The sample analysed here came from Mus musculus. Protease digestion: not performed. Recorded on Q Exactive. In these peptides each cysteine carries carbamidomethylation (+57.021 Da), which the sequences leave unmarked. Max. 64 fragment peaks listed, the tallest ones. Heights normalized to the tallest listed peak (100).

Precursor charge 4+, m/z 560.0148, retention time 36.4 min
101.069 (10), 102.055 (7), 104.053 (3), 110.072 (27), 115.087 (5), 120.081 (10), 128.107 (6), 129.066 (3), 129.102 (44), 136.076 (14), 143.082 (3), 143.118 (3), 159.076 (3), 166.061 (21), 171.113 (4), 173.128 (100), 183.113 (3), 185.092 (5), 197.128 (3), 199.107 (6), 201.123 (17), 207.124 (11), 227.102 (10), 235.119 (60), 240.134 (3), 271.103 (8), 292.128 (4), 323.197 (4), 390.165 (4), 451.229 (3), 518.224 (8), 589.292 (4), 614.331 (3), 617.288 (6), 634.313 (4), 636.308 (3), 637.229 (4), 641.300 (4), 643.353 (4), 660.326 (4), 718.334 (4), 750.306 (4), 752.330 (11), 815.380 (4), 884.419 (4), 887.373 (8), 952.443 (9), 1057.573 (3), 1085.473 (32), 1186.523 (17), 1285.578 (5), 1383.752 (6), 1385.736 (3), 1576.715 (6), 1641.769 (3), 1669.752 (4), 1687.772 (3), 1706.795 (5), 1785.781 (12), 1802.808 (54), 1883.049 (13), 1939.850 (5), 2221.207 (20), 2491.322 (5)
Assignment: SIPHPEYQVTPTHLNHDHD
Est. probability: 99%
Calculated monoisotopic mass: 2236.0297 Da | Share of listed intensity explained: 67% | Bond coverage: 11 of 18 | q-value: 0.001 | Protein match: Glandular kallikrein KLK13 (Klk13, Q8CGR6) | Protein positions: 107-125 | Neutral mass: 2236.030 Da | Residues whose order the peaks leave open: S1-I2, P5-E6, Y7-Q8, P11-T12, N15-D17, H18-D19
Peak assignments:
y2 271.103
y5 637.229
y6 750.306
y7 887.373
y9 1085.473
y10 1186.523
y11 1285.578
y13 1576.715
y15 1802.808
y16 1939.850
b2 201.123
b8 952.443
y14-H2O 1687.772
y15-NH3 1785.781
b2-H2O 183.113
a2 173.128
int TP-CO 171.113
int TP 199.107
int PH-CO 207.124
int PE 227.102
int PH 235.119
int YQ 292.128
int PEY 390.165
int PEYQ 518.224
int PEYQV 617.288
int PEYQVT 718.334
int PHPEYQ 752.330
E immonium 102.055
H immonium 110.072
Y immonium 136.076